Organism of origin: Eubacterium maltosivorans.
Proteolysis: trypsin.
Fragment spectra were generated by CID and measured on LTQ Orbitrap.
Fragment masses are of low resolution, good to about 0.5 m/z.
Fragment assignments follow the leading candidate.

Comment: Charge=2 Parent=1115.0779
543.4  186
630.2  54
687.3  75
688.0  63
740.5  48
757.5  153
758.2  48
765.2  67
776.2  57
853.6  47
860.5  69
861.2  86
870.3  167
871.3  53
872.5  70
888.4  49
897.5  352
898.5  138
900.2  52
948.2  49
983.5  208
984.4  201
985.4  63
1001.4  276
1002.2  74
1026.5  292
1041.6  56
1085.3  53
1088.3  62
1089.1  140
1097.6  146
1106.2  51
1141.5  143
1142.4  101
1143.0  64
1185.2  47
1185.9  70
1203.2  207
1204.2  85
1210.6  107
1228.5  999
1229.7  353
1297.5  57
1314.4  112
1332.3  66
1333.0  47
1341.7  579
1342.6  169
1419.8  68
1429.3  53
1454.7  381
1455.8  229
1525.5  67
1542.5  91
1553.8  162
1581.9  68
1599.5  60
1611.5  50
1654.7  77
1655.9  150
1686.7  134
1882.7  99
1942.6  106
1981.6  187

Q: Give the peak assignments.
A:
- 543.4: y5
- 630.2: y6 +S
- 687.3: y7 +G
- 897.5: y9 +PI
- 1026.5: y10 +E
- 1141.5: y11 +D
- 1228.5: y12 +S
- 1341.7: y13 +I
- 1454.7: y14 +I
- 1553.8: y15 +V
- 1654.7: y16 +T
- 1942.6: y18 +NC[Propionamide]
- 888.4: b9
- 1001.4: b10 +I
- 1088.3: b11 +S
- 1203.2: b12 +D
- 1542.5: b15 +EPI
- 1686.7: b17 +GS
- 1882.7: b19 +PV
- 1210.6: y12-H2O
- 758.2: b8-NH3
- 870.3: b9-H2O
- 983.5: b10-H2O
- 1314.4: b13-H2O
- 1106.2: prec-H2O++
- 898.5: y9 iso1
- 1142.4: y11 iso1
- 1204.2: b12 iso1
- 1342.6: y13 iso1
- 1455.8: y14 iso1

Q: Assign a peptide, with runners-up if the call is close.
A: GGTANC[Propionamide]TVIISDEPIGSPVVTK (prob. 99%)

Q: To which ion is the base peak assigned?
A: At m/z 1228.5 the ion is y12, which denotes the last 12 residues (SDEPIGSPVVTK), charge 1+.

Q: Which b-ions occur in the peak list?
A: b9, b10, b11, b12, b15, b17 and b19.

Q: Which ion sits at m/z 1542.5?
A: For m/z 1542.5, the assignment is b15: the first 15 residues (GGTANCTVIISDEPI), charge 1+.